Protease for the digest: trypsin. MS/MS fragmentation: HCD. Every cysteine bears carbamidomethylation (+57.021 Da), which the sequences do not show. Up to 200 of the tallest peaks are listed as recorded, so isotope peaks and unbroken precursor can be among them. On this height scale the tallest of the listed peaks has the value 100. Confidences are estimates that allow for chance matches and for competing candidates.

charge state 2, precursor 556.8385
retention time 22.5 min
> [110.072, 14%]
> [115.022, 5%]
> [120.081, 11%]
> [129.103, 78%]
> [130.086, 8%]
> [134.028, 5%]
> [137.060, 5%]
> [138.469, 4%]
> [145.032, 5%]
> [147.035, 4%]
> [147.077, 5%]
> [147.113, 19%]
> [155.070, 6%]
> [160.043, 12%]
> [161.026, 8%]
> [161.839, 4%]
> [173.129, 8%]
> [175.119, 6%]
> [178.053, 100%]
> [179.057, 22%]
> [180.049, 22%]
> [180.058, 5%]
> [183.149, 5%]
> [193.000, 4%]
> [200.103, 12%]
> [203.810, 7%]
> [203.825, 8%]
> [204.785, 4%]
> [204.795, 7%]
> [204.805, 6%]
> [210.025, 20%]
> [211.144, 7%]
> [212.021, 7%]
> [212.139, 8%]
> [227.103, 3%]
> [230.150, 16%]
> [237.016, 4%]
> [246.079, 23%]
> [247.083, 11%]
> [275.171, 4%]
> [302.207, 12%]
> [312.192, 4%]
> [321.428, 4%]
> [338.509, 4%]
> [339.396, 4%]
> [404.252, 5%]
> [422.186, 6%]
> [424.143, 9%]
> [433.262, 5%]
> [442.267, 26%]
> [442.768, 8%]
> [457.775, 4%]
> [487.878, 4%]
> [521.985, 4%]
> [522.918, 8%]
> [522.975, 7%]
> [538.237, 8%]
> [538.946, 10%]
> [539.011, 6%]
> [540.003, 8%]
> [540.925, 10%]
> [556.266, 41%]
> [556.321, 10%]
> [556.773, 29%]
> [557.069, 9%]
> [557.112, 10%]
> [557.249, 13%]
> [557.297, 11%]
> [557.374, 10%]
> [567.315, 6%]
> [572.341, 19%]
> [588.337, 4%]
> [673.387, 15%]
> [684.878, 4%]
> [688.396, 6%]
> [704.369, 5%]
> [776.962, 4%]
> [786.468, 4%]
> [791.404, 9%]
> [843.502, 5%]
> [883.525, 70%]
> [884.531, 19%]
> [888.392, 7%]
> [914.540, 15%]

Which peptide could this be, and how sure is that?
TKPLTPSIGAK
Confidence in the match: 99%

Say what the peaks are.
147.113 is y1 | 275.171 is y3 | 572.341 is y6 | 673.387 is y7 | 786.468 is y8 | 883.525 is y9 | 442.267 is y9(2+) | 230.150 is b2 | 129.103 is y1-H2O | 130.086 is y1-NH3 | 433.262 is y9-H2O(2+) | 212.139 is b2-H2O | 312.192 is int PLT | 442.768 is y9(2+) 13C | 884.531 is y9 13C

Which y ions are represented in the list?
y1, y3, y6, y7, y8 and y9.